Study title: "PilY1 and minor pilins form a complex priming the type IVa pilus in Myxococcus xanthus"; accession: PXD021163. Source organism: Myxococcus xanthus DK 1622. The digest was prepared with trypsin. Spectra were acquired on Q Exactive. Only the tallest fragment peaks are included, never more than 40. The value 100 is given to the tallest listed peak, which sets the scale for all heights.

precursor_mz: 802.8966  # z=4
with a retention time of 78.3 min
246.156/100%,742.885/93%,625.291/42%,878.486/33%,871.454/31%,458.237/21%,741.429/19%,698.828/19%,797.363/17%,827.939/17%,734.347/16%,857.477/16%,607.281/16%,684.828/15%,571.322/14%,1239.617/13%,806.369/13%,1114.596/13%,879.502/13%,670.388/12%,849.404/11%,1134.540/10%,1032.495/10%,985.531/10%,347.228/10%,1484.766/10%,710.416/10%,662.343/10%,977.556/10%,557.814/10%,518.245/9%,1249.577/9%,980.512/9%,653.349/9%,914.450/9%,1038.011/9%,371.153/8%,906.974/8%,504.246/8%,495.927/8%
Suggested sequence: LAADGFHHWVDFASGLPTGDHVHAVLPDAR
Conf.: 99%
Formula: C146H210N42O41
Calculated monoisotopic mass: 3207.5639 Da
Precursor mass error: -2.0 ppm
From protein: Methyltransferase (MXAN_2293, Q1DA09)
Residues: 68-97
Precursor neutral mass: 3207.557 Da
Matched peaks:
246.156	y2
742.885	y14²⁺
625.291	b11²⁺
878.486	y8
871.454	y17²⁺
458.237	y4
741.429	y7
698.828	b12²⁺
797.363	b15-H2O²⁺
827.939	y16²⁺
734.347	b13²⁺
607.281	internal-PTGDHV
571.322	y5
806.369	b15²⁺
670.388	y6
849.404	b8
1134.540	b10
1032.495	y29³⁺
1484.766	y14
977.556	y9
557.814	y10²⁺
518.245	b9²⁺
1249.577	b11
980.512	y19²⁺
1038.011	y20²⁺
906.974	y18²⁺